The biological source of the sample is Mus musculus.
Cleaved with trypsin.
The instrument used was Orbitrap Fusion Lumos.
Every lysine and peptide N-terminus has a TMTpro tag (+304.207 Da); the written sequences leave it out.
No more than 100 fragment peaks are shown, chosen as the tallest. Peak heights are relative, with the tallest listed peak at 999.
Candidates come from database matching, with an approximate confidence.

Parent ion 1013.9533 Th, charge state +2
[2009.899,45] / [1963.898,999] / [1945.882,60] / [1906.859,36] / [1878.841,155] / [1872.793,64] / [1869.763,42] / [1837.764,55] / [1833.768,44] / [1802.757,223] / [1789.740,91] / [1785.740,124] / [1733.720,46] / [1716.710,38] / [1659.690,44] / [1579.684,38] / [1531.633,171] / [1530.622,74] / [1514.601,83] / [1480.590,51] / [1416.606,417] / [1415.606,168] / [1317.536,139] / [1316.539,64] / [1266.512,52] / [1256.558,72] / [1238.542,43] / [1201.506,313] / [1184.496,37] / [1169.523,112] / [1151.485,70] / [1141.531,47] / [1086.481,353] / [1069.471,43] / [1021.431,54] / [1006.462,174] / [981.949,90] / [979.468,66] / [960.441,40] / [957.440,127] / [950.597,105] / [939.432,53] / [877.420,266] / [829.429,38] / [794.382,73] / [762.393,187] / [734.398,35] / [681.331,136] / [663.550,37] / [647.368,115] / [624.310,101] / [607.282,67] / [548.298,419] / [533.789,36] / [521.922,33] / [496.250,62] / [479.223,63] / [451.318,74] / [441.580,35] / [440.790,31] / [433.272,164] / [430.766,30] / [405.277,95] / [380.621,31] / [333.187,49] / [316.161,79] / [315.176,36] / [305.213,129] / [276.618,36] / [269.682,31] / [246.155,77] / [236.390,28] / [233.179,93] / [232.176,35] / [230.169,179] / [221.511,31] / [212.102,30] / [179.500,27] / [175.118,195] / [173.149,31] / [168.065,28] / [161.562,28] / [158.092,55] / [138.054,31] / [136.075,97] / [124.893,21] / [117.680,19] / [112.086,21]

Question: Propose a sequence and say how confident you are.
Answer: QDVDDEYSM(+15.99)QYSAR
ID confidence: 0.99
Other candidates: none found

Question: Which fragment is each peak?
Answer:
| m/z | ion |
|---|---|
| 175.118 | y1 |
| 246.155 | y2 |
| 333.187 | y3 |
| 496.250 | y4 |
| 624.310 | y5 |
| 1021.431 | y8 |
| 433.272 | b1 |
| 548.298 | b2 |
| 647.368 | b3 |
| 762.393 | b4 |
| 877.420 | b5 |
| 1006.462 | b6 |
| 1169.523 | b7 |
| 1256.558 | b8 |
| 158.092 | y1-NH3 |
| 315.176 | y3-H2O |
| 316.161 | y3-NH3 |
| 479.223 | y4-NH3 |
| 607.282 | y5-NH3 |
| 794.382 | y7-CH4SO |
| 957.440 | y8-CH4SO |
| 1086.481 | y9-CH4SO |
| 1201.506 | y10-CH4SO |
| 1316.539 | y11-CH4SO |
| 1415.606 | y12-CH4SO |
| 1530.622 | y13-CH4SO |
| 1238.542 | b8-H2O |
| 405.277 | a1 |
| 734.398 | a4 |
| 1141.531 | a7 |
| 981.949 | parent-CH4SO^2 |
| 112.086 | immonium R-NH3 |
| 136.075 | immonium Y |
| 305.213 | tag ion |

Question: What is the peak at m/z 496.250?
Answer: What appears at m/z 496.250 is y4, namely the last 4 residues (YSAR), charge 1+.